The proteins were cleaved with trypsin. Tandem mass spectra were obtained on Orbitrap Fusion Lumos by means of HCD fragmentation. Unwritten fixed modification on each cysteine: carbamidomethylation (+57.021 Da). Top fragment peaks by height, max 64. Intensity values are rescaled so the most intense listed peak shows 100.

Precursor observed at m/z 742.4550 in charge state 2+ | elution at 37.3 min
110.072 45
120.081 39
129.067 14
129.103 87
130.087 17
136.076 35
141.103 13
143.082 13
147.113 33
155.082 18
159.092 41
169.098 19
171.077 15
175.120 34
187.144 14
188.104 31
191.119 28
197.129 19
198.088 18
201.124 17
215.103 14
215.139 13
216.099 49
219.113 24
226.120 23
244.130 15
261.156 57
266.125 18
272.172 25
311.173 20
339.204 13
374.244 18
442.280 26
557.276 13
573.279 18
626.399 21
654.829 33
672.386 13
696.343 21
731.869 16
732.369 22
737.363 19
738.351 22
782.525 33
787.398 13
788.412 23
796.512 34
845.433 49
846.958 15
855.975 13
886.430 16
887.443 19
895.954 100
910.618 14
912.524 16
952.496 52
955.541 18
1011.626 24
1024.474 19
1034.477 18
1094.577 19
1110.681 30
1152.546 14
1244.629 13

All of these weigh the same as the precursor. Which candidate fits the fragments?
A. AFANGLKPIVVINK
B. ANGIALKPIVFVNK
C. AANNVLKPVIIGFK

AFANGLKPIVVINK, candidate A. Series b and y, matched ions: 8 for A, 2 for B and 2 for C.

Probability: 99%
Peak identities:
120.081: imm. F
129.103: y1-H2O
130.087: y1-NH3
147.113: y1
191.119: a2
219.113: b2
244.130: y2-NH3
261.156: y2
374.244: y3
557.276: b6-NH3
782.525: y7
910.618: y8
912.524: b9
1110.681: b11